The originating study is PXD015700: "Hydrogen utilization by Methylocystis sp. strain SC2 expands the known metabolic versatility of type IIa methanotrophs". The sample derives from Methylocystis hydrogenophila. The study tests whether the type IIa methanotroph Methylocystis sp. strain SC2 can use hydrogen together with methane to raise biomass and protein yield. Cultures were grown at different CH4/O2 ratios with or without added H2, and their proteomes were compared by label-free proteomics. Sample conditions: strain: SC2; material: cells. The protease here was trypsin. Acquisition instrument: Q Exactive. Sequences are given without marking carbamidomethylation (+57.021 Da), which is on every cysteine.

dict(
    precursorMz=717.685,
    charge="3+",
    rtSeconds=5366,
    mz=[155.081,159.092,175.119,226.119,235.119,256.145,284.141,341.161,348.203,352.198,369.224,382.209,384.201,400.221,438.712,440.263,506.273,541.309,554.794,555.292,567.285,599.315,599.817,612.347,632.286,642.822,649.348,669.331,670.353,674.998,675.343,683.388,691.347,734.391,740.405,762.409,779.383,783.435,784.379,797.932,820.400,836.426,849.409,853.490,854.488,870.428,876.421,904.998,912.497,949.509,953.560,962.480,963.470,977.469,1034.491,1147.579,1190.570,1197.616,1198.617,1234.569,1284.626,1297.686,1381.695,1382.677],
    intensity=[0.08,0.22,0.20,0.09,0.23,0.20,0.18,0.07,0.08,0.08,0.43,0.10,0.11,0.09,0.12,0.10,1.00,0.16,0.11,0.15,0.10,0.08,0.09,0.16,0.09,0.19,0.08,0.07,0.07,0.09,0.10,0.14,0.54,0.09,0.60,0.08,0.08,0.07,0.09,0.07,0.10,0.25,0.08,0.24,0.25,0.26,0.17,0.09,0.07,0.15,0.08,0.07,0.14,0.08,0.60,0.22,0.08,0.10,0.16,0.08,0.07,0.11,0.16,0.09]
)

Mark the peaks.
mz,ion
175.119,y1 +R
506.273,y4 +PYA
734.391,y6 +ID
849.409,y7 +D
977.469,y9 +GA
1034.491,y10 +G
1147.579,y11 +I
1284.626,y12 +H
642.822,y12++
1381.695,y13 +P
691.347,y13++
784.379,y14++ +W
870.428,y16++ +TA
963.470,y17++ +W
674.998,y18+++ +P
226.119,b3 +AGP
341.161,internal-GPW
348.203,internal-PHI
159.092,Imm-W

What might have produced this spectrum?
AGPWTAWPHIGGADIDPYAR
Confidence: firm, 99%